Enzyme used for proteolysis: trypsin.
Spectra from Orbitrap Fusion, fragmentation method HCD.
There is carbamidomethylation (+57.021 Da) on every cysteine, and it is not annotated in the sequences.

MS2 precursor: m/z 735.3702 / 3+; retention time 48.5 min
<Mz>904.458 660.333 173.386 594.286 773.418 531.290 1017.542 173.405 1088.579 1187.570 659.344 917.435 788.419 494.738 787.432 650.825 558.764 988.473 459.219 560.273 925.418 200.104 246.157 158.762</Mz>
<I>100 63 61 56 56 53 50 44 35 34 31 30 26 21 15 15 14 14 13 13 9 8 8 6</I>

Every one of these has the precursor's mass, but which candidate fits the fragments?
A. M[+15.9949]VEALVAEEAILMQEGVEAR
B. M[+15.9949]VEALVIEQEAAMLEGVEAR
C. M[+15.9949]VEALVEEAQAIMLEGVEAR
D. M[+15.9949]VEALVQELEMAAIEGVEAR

C.

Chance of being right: 99%
Assigned peaks: 904.458 is y8, 660.333 is y6, 773.418 is y7, 531.290 is y5, 1017.542 is y9, 1088.579 is y10, 1187.570 is b11, 659.344 is b6, 917.435 is b8, 988.473 is b9, 560.273 is b5, 200.104 is internal-AQ, 246.157 is y2